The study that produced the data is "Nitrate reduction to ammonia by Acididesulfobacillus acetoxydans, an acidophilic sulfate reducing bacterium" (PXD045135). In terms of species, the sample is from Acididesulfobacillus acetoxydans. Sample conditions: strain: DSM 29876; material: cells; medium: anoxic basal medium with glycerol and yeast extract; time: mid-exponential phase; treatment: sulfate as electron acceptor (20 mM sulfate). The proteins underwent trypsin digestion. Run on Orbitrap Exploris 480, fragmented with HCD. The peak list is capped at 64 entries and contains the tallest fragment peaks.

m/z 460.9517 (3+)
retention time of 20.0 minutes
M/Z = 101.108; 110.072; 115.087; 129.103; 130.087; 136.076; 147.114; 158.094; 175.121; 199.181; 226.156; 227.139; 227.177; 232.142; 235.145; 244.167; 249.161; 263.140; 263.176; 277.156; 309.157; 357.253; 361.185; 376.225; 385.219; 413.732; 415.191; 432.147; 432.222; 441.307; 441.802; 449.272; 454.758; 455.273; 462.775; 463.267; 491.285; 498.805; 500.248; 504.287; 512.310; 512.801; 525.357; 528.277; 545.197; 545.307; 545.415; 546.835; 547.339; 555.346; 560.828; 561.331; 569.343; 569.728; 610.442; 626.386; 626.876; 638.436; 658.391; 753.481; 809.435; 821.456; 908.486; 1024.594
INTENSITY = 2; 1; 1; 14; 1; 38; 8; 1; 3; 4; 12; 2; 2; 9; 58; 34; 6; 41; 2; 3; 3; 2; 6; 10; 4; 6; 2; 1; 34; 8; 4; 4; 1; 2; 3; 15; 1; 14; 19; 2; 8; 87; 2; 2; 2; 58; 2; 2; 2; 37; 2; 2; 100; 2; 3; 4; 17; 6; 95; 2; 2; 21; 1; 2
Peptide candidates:
- RIDDLGRVVIPK 0.99
Modifications: none
Chemical formula: C61H109N19O17
Monoisotopic mass: 1379.8249 Da
Matched intensity: 38%
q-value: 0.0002
Organism: Acididesulfobacillus acetoxydans
Measured neutral mass: 1379.833 Da
Peak assignments:
m/z 569.343: b10++
m/z 512.801: b9++
m/z 244.167: y2
m/z 500.248: b4
m/z 463.267: b8++
m/z 129.103: y1-H2O
m/z 226.156: y2-H2O
m/z 441.307: y8++
m/z 147.114: y1
m/z 413.732: b7++
m/z 385.219: b3
m/z 504.287: b9-NH3++
m/z 101.108: K immonium
m/z 455.273: precursor-NH3+++
m/z 1024.594: b9
m/z 357.253: y3
m/z 227.139: y2-NH3
m/z 560.828: b10-NH3++
m/z 809.435: b7-NH3
m/z 130.087: y1-NH3
m/z 454.758: b8-NH3++
Apparently also in the isolation window: VYLLAEGR [z=2] - y1 175.121, y2 232.142, b2 263.140, y3 361.185, b3 376.225, y4 432.222, y5 545.307, y6 658.391, y7 821.456